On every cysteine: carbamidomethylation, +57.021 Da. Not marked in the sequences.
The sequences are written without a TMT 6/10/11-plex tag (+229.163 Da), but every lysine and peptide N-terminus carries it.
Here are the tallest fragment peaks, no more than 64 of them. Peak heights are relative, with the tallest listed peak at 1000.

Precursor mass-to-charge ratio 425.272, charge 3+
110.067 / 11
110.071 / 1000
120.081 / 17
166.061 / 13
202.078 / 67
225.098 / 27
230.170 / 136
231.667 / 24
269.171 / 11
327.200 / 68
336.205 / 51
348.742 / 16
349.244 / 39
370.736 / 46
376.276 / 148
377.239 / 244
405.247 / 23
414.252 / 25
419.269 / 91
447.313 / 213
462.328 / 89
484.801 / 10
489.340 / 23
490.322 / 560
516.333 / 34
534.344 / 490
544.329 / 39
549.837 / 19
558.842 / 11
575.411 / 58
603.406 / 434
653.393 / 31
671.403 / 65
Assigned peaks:
- 376.276: y1 +K
- 447.313: y2 +A
- 534.344: y3 +S
- 671.403: y4 +H
- 336.205: y4 2+
- 377.239: b1 +F
- 490.322: b2 +I
- 603.406: b3 +I
- 370.736: b4 2+ +H
- 414.252: b5 2+ +S
- 516.333: y3-H2O
- 653.393: y4-H2O
- 327.200: y4-H2O 2+
- 405.247: b5-H2O 2+
- 349.244: a1
- 462.328: a2
- 575.411: a3
- 419.269: parent-H2O 3+
- 225.098: int(HS)
- 110.071: imm H
- 120.081: imm F
- 230.170: cleaved tag
Match: FIIHSAK (99%)
Modifications: only the fixed ones | Calculated mass: 1272.7960 Da | Matched intensity: 94% | Bond coverage: 6 of 6 | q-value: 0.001 | Observed mass: 1272.794 Da

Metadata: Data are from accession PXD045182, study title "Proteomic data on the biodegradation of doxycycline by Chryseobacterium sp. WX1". Species: Chryseobacterium sp. P567. The sample was digested using trypsin. Spectra were acquired by HCD fragmentation; the instrument was Orbitrap Exploris 480.